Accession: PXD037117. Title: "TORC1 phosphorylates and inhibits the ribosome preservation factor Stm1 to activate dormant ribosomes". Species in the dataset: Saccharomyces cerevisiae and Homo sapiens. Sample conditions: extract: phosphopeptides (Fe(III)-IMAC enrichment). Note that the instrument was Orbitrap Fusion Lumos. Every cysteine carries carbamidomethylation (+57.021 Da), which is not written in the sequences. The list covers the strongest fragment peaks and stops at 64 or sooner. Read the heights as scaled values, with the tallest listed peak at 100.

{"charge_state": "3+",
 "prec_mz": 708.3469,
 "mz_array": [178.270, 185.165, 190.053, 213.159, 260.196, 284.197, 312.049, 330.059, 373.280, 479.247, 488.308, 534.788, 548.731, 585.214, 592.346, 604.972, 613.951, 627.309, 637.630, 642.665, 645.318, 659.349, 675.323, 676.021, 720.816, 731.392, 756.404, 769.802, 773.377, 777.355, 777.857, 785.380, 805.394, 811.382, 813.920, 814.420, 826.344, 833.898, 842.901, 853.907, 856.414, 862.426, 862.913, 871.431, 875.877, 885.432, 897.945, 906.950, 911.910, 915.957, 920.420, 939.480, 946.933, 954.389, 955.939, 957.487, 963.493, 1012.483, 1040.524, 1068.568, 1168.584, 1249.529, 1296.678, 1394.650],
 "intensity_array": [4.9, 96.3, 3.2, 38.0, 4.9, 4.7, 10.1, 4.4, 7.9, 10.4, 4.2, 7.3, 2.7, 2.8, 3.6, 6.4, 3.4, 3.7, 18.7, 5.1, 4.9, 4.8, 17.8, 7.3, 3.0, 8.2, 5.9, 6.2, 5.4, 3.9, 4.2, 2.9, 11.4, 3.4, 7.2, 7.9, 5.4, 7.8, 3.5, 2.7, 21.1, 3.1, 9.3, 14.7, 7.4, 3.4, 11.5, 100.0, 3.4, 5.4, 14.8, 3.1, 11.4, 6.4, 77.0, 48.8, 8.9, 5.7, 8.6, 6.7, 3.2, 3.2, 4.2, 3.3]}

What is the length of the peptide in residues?
18 amino acid residues.

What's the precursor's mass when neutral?
2122.019 Da, from (m/z − 1.00728) × 3.

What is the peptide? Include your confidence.
* VIADDSKKQT(ph)PENEDLLK (confidence 98%)

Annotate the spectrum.
185.165: a_2 | 213.159: b_2 | 260.196: y_2 | 284.197: b_3 | 373.280: y_3 | 479.247: y_8++ | 488.308: y_4 | 534.788: b_10-H3PO4++ | 585.214: PENED internal | 613.951: y_15+++ | 637.630: y_16+++ | 675.323: y_17+++ | 731.392: y_6 | 756.404: y_13-H3PO4++ | 805.394: y_13++ | 813.920: y_14-H3PO4++ | 814.420: y_14-H3PO4++ iso1 | 853.907: y_14-H2O++ | 862.913: y_14++ | 871.431: y_15-H3PO4++ | 875.877: b_15++ | 906.950: y_16-H3PO4++ | 911.910: y_15-NH3++ | 920.420: y_15++ | 939.480: y_8-H2O | 946.933: y_16-H2O++ | 955.939: y_16++ | 957.487: y_8 | 963.493: y_17-H3PO4++ | 1012.483: y_17++ | 1040.524: y_9-H3PO4 | 1068.568: b_10-H3PO4 | 1168.584: y_10-H3PO4 | 1249.529: y_10-NH3 | 1296.678: y_11-H3PO4 | 1394.650: y_11